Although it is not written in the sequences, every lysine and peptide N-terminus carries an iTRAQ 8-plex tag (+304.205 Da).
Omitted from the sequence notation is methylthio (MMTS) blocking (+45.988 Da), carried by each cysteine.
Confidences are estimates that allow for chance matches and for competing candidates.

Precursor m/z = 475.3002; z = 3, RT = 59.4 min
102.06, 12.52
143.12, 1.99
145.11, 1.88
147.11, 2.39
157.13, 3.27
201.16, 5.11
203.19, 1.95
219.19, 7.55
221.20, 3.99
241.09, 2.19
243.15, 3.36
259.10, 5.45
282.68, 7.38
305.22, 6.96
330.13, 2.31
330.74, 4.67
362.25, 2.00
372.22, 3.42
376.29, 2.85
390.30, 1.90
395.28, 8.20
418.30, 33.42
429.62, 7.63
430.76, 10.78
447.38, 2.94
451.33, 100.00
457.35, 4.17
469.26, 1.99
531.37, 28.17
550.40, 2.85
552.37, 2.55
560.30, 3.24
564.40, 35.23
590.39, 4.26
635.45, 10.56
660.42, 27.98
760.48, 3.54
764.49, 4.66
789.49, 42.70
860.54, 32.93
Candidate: LLEEAIK (0.30); else LIEEALK (0.30); else LLEEALK (0.30)
Mass alone cannot separate the I and L versions.
Ion assignments for the leading candidate:
* 282.68 = y2++
* 390.30 = a1+
* 395.28 = b4++
* 418.30 = b1+
* 430.76 = b5++
* 447.38 = y5++
* 451.33 = y1+
* 531.37 = b2+
* 564.40 = y2+
* 635.45 = y3+
* 660.42 = b3+
* 764.49 = y4+
* 789.49 = b4+
* 860.54 = b5+

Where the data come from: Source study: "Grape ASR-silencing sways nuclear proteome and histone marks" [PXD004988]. In terms of species, the sample is from Vitis vinifera. Experimental condition: strain: 41B embryogenic cell line; material: nuclei of embryogenic suspension cells; medium: half-strength MS medium with glycerol, maltose and naphthoxyacetic acid; extract: NaCl fraction (nucleosolic proteins); itraq mix: wild type (4 channels) and VvMSA-RNAi (4 channels). Proteolytic enzyme: trypsin. The spectra were recorded on LTQ Orbitrap Velos. The fragment scans are low resolution (about ±0.5 m/z).